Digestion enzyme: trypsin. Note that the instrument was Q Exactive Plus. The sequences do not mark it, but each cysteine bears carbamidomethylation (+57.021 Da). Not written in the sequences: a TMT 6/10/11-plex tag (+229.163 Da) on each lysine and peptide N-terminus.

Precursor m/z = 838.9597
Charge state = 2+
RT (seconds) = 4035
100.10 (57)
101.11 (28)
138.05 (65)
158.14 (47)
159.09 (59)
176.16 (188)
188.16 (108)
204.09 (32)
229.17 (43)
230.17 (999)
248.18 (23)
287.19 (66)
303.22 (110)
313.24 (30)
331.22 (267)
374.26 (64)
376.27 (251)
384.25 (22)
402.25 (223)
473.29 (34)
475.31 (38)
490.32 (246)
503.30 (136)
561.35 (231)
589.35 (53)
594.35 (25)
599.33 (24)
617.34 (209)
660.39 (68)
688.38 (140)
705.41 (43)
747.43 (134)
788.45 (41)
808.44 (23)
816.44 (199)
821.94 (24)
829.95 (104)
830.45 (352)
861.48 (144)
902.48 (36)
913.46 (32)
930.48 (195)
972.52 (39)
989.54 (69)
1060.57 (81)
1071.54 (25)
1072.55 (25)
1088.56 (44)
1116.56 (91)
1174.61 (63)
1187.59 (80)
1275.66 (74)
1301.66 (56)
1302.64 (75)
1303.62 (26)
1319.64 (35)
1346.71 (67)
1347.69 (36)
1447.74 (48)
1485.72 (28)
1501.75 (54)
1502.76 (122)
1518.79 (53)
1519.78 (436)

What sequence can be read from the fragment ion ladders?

Converting the precursor at m/z 838.9597 (2+) to neutral mass gives 1675.905 Da.

Take water plus a proton (19.018) as the start and read the y series from the C-terminus:
y1 376.27: +357.25 = K(+229.16)
y2 490.32: +114.05 = N
y3 561.35: +71.03 = A
y4 747.43: +186.08 = W
y5 861.48: +114.05 = N
y6 989.54: +128.06 = Q
y7 1060.57: +71.03 = A
y8 1174.61: +114.04 = N
y9 1275.66: +101.05 = T
y10 1346.71: +71.05 = A
Step from the final y ion to the whole peptide (MH+): 330.20 = T with the terminal +229.16

b fragments, read from the N-terminus, starting with one proton (1.007):
b1 331.22: +330.21 = T with the terminal +229.16
b2 402.25: +71.03 = A
b3 503.30: +101.05 = T
b4 617.34: +114.04 = N
b5 688.38: +71.04 = A
b6 816.44: +128.06 = Q
b7 930.48: +114.04 = N
b8 1116.56: +186.08 = W
b9 1187.59: +71.03 = A
From: last b ion; to: whole peptide (MH+ - H2O); difference: 471.31 = a gap (could be K(+229.16) + N, in either order)

Peptide matched to the spectrum: TATNAQNWANK, computed mass 1675.905 Da.

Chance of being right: 99%
Fragment ions: immonium W 159.09 | tag ion 230.17 | a_1 303.22 | b_1 331.22 | a_2 374.26 | y_1 376.27 | b_2-H2O 384.25 | b_2 402.25 | y_2-NH3 473.29 | a_3 475.31 | y_2 490.32 | b_3 503.30 | y_3 561.35 | a_4 589.35 | b_4-H2O 599.33 | b_4 617.34 | a_5 660.39 | b_5 688.38 | y_4 747.43 | a_6 788.45 | b_6 816.44 | p-H2O^2 829.95 | p-NH3^2 830.45 | y_5 861.48 | b_7-NH3 913.46 | b_7 930.48 | y_6-NH3 972.52 | y_6 989.54 | y_7 1060.57 | a_8 1088.56 | b_8 1116.56 | y_8 1174.61 | b_9 1187.59 | y_9 1275.66 | y_10 1346.71